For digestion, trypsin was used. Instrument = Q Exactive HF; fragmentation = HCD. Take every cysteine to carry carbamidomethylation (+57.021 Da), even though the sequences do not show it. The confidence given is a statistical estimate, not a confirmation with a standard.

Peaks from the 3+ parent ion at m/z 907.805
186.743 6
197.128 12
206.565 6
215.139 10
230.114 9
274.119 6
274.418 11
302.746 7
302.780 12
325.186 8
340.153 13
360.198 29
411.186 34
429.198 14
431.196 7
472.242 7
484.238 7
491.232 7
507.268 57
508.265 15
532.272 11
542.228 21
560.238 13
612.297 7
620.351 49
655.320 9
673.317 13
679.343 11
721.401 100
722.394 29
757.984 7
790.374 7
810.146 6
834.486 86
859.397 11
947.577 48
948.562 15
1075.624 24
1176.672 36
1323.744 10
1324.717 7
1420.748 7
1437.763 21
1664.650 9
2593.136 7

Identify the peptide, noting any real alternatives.
ELDAMLGEASGPINFTQLLTLFANR (99%)

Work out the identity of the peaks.
360.198 -> y3; 507.268 -> y4; 620.351 -> y5; 721.401 -> y6; 834.486 -> y7; 947.577 -> y8; 1075.624 -> y9; 1176.672 -> y10; 1323.744 -> y11; 429.198 -> b4; 560.238 -> b5; 673.317 -> b6; 859.397 -> b8; 1420.748 -> y12-NH3; 340.153 -> b3-H2O; 411.186 -> b4-H2O; 542.228 -> b5-H2O; 655.320 -> b6-H2O; 215.139 -> a2; 230.114 -> internal TQ; 325.186 -> internal PIN; 431.196 -> internal LDAM

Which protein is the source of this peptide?
Myosin regulatory light chain 2 (Mlc2, P18432), residues 115 to 139 (shared; other genes: 1).

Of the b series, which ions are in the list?
b4, b5, b6 and b8.

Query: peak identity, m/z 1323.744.
The m/z 1323.744 peak is y11, meaning the last 11 residues (FTQLLTLFANR), charge 1+.